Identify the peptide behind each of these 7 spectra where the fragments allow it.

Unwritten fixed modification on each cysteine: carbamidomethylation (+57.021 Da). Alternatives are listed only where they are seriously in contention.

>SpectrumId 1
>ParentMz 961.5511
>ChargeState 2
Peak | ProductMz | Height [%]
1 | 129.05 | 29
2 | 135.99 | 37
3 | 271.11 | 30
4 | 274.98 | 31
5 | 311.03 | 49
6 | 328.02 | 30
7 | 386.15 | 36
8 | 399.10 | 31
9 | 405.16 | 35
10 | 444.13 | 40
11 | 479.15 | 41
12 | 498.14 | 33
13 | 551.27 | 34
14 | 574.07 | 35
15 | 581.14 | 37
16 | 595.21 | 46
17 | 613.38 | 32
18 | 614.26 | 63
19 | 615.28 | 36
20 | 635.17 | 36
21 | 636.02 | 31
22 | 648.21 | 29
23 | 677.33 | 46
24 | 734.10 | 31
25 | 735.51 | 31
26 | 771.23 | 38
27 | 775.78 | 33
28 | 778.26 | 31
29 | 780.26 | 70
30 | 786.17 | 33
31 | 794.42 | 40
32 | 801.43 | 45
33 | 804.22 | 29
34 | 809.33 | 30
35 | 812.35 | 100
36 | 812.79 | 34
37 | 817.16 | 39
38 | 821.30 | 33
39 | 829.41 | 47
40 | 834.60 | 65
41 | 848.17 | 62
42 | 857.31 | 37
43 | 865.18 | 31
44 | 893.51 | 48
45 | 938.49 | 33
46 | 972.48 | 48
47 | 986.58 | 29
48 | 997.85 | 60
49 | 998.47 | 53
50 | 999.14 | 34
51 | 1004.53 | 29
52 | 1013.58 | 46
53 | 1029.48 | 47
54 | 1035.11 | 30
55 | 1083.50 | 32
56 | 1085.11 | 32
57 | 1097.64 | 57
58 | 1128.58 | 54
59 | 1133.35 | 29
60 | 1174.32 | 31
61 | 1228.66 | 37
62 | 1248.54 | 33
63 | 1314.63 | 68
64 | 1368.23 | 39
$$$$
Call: VPTPNVSVVDLVAQVEKK (probable)
Formula: C86H148N22O27
Theoretical neutral mass: 1921.0884 Da
Precursor mass error: -0.4 ppm
Order taken from the database: V1-V6, S7-V8, D10-L11, V12-K18
Fragment assignments: y12 = 1314.63; y11^2+ or y5-17 = 614.26; y10 = 1128.58; b9 = 893.51; y9 = 1029.48; b7-18 = 677.33; y7 = 801.43; b8 = 794.42; y15-18^2+ = 804.22; y1-18 = 129.05

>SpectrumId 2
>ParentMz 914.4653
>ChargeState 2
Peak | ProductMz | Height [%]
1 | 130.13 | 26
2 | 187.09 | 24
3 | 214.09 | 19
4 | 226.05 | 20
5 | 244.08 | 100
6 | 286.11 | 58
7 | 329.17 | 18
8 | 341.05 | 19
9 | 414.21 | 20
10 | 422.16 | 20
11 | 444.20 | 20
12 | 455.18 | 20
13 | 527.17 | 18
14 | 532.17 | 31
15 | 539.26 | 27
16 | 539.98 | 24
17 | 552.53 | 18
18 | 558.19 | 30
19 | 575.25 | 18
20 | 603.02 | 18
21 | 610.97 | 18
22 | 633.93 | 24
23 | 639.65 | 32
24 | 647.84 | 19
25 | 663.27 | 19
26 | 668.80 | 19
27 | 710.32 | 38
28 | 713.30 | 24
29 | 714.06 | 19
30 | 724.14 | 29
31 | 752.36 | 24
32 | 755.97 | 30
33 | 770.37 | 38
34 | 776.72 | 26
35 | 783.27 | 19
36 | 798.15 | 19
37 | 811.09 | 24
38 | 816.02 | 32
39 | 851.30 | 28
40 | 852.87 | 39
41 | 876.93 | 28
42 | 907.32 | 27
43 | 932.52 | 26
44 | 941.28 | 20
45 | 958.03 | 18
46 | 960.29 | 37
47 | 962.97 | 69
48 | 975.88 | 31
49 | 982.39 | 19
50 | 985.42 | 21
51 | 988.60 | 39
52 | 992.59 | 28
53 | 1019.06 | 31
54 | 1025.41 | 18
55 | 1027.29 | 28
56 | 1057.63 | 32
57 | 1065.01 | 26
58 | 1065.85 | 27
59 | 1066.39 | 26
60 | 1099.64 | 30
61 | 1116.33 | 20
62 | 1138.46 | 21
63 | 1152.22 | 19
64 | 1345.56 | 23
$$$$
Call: VWGSQNGESLGEINIPK (probable)
Formula: C80H126N22O27
Theoretical neutral mass: 1826.9163 Da
Precursor mass error: -0.1 ppm
Order taken from the database: V1-W2, G3-Q5, N6-G7, E8-L10, E12-I15, P16-K17
Fragment assignments: y2 = 244.08; b2 = 286.11; y7 = 770.37; b5 = 558.19; y10 = 1099.64; y6 = 713.30; y7-18 = 752.36; y2-18 = 226.05

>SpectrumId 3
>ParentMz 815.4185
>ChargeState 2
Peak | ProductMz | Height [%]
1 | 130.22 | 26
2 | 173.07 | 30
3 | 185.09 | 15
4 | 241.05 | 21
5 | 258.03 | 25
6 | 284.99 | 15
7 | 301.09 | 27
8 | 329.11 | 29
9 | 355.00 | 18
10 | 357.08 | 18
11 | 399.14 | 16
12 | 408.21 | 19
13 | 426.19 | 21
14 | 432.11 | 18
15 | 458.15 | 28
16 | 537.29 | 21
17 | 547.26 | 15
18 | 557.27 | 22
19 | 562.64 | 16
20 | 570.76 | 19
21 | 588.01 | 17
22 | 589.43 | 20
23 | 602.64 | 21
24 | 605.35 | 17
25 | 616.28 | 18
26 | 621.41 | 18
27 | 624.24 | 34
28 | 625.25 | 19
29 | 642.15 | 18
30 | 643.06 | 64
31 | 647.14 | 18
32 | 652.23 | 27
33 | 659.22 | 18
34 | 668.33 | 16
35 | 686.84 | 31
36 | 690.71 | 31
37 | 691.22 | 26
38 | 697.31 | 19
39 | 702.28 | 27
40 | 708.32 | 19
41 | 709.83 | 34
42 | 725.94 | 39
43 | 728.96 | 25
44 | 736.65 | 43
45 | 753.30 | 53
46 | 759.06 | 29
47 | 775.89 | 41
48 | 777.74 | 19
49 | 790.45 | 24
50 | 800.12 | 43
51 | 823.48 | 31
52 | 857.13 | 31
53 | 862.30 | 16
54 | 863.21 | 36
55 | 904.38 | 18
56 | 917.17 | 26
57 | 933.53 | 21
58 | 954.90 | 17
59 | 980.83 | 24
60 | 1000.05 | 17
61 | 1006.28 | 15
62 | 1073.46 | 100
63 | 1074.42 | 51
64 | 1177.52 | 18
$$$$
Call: SLQEVPNLTTDDVAK (probable)
Formula: C69H116N18O27
Theoretical neutral mass: 1628.8257 Da
Precursor mass error: -2.0 ppm
Order taken from the database: S1-Q3, P6-N7, L8-T10, D12-K15
Fragment assignments: y10 = 1073.46; y10 isotope = 1074.42; a2 = 173.07; b3 = 329.11; b4 = 458.15; a3 = 301.09; b5 = 557.27; y10^2+ = 537.29; y4 = 432.11; y8 = 862.30; y5 = 547.26

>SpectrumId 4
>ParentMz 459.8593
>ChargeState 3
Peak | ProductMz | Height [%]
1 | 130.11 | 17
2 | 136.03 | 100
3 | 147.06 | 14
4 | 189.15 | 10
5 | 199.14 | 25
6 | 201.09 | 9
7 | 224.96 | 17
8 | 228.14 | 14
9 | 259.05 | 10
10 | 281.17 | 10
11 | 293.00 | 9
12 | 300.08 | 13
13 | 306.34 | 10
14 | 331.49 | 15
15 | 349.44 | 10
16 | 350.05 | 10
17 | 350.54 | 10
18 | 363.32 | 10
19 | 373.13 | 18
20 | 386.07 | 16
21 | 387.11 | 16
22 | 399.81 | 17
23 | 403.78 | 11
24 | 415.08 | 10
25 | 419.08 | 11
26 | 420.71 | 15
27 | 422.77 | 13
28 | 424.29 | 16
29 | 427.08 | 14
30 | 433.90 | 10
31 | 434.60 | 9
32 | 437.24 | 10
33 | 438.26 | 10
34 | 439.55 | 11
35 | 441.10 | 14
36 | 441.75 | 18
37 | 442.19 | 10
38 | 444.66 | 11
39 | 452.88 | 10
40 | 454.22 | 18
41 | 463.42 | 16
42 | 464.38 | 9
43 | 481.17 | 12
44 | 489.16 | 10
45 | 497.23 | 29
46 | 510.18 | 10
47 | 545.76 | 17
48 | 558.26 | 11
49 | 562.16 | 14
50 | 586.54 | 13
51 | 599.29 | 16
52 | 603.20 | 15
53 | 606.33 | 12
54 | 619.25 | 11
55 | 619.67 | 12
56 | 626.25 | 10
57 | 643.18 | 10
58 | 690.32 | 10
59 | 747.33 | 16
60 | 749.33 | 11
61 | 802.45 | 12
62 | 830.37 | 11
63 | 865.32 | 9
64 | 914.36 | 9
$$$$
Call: YYGEMTHAM(+15.99)MK (outside chance) or YYGEM(+15.99)THAMMK (outside chance) or YYGEMTHAMM(+15.99)K (outside chance)
Fragment assignments (best match): imm. Y = 136.03; b7^2+ = 441.75; b6^2+ = 373.13; y1-17 = 130.11; y1 = 147.06; y7 = 865.32

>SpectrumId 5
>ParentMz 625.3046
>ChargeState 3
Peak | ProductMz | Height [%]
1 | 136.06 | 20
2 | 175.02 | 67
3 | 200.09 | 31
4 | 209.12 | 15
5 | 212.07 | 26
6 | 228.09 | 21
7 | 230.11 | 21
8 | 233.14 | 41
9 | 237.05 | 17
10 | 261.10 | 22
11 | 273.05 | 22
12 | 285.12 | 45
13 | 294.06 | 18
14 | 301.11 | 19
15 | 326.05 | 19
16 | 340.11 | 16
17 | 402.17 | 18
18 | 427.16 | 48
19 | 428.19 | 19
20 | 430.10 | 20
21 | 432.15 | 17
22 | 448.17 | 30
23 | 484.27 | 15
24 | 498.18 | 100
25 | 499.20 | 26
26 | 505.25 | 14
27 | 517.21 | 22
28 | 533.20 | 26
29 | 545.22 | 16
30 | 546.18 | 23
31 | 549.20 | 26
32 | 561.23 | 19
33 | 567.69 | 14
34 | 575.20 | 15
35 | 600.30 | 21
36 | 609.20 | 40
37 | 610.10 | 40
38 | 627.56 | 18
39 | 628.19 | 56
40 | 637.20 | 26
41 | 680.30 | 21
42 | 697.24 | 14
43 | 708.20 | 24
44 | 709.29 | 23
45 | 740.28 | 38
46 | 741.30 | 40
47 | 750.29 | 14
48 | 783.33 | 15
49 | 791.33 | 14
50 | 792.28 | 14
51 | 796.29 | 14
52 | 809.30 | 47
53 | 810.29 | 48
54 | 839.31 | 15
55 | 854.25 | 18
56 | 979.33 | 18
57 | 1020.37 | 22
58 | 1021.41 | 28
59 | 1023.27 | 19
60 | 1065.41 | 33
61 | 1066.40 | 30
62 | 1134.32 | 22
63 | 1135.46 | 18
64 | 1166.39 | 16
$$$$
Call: LFFHYTPNNLEAHDR (secure)
Formula: C86H120N24O24
Theoretical neutral mass: 1872.8907 Da
Precursor mass error: +0.7 ppm
Order taken from the database: L1-F2, F3-H4, P7-N8, L10-E11, H13-D14
Fragment assignments: y4 = 498.18; y1 = 175.02; y3 = 427.16; b6 = 809.30; a2 = 233.14; y5-18 = 609.20; y6 = 740.28; y9 = 1065.41; y9^2+ = 533.20; y4 isotope = 499.20; b5 = 708.20; b2 = 261.10; a4 = 517.21; y2-17 or b4^2+ = 273.05; b9 = 1134.32; b8 = 1020.37; imm. Y = 136.06; y3 isotope = 428.19; b9 isotope = 1135.46; y7 = 854.25; y10 = 1166.39; b4 = 545.22; b6-18 = 791.33; b9^2+ = 567.69

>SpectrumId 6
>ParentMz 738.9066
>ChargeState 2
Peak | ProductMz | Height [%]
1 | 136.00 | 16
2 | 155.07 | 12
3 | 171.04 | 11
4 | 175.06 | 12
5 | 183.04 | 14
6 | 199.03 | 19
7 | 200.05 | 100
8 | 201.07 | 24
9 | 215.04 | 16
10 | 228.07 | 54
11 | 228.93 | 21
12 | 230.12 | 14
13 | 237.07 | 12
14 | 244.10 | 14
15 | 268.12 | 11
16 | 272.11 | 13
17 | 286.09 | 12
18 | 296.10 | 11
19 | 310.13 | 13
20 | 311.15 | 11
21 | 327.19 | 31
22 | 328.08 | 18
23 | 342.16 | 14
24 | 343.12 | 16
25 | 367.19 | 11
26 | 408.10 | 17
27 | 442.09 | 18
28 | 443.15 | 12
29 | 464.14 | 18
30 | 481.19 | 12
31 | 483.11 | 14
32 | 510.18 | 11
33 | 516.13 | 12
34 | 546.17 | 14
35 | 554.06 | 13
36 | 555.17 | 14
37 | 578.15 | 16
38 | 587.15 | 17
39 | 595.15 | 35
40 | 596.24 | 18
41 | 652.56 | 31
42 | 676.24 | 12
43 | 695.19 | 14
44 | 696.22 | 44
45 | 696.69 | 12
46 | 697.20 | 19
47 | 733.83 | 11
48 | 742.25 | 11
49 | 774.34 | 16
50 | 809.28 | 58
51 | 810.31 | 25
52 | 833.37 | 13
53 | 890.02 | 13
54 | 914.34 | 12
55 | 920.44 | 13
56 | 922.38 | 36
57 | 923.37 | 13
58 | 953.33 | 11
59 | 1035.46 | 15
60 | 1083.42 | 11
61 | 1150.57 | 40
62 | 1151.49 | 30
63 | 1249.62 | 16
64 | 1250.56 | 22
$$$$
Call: NLVDIILTNNGYK (secure)
Formula: C66H109N17O21
Theoretical neutral mass: 1475.7984 Da
Precursor mass error: +0.2 ppm
Order taken from the database: N1-L2, G11-K13
Fragment assignments: a2 = 200.05; y7 = 809.28; b2 = 228.07; y6 = 696.22; y10 = 1150.57; y8 = 922.38; y5 = 595.15; b3 = 327.19; y10 isotope = 1151.49; y7 isotope = 810.31; y5 isotope = 596.24; y4-17 = 464.14; b4 = 442.09; imm. Y = 136.00; y5-17 = 578.15; y11 = 1249.62; y9 = 1035.46; b5 = 555.17; y8 isotope = 923.37; y2 or b3-17 = 310.13; y4 = 481.19; y3 = 367.19

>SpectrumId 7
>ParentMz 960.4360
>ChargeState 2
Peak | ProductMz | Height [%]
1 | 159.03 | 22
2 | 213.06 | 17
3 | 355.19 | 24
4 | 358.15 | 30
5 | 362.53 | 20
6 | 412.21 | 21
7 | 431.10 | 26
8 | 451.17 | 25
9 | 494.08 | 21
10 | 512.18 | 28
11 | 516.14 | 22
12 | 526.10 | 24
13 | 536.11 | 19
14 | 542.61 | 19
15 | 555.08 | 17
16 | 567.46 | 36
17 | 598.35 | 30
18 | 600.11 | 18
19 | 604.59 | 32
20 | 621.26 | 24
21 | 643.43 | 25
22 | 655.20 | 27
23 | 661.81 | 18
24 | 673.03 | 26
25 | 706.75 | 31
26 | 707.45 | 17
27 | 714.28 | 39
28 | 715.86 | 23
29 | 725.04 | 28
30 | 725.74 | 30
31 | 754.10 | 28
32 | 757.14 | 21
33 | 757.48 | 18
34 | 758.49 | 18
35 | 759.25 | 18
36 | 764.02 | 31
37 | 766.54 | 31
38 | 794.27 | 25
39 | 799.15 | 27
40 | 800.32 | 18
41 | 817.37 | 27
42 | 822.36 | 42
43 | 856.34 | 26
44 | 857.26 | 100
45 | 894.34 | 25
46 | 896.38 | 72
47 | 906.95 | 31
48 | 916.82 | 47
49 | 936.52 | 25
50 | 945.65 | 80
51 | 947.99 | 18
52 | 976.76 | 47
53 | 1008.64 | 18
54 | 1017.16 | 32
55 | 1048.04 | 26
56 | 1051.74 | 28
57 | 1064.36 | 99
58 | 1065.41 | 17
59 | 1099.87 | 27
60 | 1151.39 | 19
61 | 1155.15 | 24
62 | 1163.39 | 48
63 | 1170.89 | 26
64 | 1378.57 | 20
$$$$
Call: LEDWVNVSCPSCGTPAK (probable)
Formula: C81H126N22O28S2
Theoretical neutral mass: 1918.8553 Da
Precursor mass error: +1.1 ppm
Order taken from the database: L1-D3, W4-V5, S8-C9, P10-K17
Fragment assignments: y10 = 1064.36; y11 = 1163.39; b3 = 358.15; y8 = 817.37; b7 = 856.34; b5 = 643.43; b4-18 = 526.10; a4 = 516.14; imm. W = 159.03; b6 = 757.14; y10 isotope = 1065.41

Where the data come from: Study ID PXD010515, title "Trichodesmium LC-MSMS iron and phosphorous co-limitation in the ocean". This sample is of Trichodesmium erythraeum IMS101 origin. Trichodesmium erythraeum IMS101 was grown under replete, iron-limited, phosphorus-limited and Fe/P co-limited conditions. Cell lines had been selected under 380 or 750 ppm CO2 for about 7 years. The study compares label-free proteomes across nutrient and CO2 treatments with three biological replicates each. The sample: strain: IMS101. The enzyme used for digestion was trypsin. Recorded on Orbitrap Fusion. Fragment masses are of low resolution, good to about 0.5 m/z.